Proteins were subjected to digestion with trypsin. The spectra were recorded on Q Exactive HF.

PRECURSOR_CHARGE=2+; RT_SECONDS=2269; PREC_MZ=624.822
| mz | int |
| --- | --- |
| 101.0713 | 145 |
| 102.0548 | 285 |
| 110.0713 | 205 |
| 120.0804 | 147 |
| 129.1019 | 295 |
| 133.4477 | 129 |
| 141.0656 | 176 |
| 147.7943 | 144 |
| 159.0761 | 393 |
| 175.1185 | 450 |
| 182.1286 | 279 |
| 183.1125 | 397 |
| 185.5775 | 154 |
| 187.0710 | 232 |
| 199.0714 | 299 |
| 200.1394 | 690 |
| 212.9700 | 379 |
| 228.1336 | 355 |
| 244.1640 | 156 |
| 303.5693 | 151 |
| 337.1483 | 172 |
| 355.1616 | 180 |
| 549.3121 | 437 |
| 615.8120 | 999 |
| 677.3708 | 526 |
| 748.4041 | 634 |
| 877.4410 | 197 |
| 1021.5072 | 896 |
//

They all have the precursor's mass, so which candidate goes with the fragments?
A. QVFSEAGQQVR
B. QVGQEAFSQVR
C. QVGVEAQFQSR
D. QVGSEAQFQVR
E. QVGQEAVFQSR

Pick D, QVGSEAQFQVR. Number of matched b and y ions: 3 for A, 3 for B, 3 for C, 6 for D and 3 for E.

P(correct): 0.99
Peak labels: a1+ = 101.07; E immonium = 102.05; F immonium = 120.08; y1+ = 175.12; a2+ = 200.14; b2+ = 228.13; b4-NH3+ = 355.16; y4+ = 549.31; precursor-H2O++ = 615.81; y5+ = 677.37; y6+ = 748.40; y9+ = 1021.51